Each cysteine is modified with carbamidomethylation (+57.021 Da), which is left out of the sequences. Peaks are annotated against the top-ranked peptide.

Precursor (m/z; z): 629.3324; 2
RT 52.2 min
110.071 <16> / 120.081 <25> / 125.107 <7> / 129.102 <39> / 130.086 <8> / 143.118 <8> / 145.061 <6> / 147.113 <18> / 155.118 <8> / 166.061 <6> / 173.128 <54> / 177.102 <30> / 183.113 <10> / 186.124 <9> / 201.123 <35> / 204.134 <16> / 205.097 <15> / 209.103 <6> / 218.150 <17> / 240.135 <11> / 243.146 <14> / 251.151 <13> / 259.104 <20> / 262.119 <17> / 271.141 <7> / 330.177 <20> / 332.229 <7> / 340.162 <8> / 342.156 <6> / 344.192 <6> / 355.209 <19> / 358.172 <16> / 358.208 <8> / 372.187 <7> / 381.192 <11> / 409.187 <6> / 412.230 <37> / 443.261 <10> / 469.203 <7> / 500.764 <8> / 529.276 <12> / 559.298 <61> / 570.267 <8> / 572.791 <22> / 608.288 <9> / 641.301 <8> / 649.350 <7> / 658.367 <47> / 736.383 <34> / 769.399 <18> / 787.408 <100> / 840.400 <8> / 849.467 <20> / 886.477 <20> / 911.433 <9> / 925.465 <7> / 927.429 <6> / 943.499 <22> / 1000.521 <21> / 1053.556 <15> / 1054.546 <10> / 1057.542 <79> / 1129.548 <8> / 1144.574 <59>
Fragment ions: y1+ (147.11), y2+ (218.15), y3+ (355.21), y4+ (412.23), y5+ (559.30), y6+ (658.37), y7+ (787.41), y8+ (886.48), y9+ (943.50), y10+ (1000.52), y10++ (500.76), y11+ (1057.54), y11++ (529.28), y12+ (1144.57), y12++ (572.79), b2+ (201.12), b5+ (372.19), y1-H2O+ (129.10), y1-NH3+ (130.09), y7-H2O+ (769.40), b2-H2O+ (183.11), b3-H2O+ (240.14), a2+ (173.13), a5+ (344.19), internal SG (145.06), internal FG-CO (177.10), internal FG (205.10), internal HA (209.10), internal SGGG (259.10), internal GGGV (271.14), internal FGH (342.16), immonium H (110.07), immonium F (120.08)
Sequence: LSGGGVEVFGHAK
Conf.: near certain
Monoisotopic mass: 1256.6513 Da
Matched intensity: 72%
Cleavages seen: 12 of 12
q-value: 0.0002
Neutral mass: 1256.650 Da
Peptide ends: one end was not made by the enzyme
Residues the ladder does not order: none

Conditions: Digestion enzyme: trypsin. The instrument was Orbitrap Exploris 480, and the fragmentation method was HCD.